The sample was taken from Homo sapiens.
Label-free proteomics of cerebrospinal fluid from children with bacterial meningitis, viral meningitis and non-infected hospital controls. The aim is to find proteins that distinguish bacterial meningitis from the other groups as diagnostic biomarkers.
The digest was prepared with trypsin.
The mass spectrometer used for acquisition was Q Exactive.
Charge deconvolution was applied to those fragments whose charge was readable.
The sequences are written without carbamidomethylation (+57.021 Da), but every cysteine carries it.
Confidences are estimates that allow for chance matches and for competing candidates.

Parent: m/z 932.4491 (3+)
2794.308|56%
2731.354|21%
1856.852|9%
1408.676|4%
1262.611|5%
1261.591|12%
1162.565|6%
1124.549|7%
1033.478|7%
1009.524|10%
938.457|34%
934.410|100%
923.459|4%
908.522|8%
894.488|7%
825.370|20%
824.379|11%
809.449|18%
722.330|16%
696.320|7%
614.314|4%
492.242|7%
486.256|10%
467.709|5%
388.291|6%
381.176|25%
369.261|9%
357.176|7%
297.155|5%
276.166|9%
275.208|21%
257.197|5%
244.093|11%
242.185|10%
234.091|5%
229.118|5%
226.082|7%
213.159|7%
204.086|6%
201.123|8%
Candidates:
- LVRPEVDVM(+15.99)CTAFHDN(+0.98)EETFLKK 98%
Theoretical neutral mass: 2794.3306 Da
From protein: Albumin (ALB, P02768)
Protein's organism: Homo sapiens
Precursor neutral mass: 2794.325 Da
What each peak is:
b(2) 213.159
y(2)-H2O 257.197
y(2) 275.208
b(3) 369.261
y(3) 388.291
y(11)-NH3++ 696.320
b(7) 809.449
y(7) 894.488
b(8) 908.522
y(8) 1009.524
y(9) 1124.549
y(10) 1261.591
y(11) 1408.676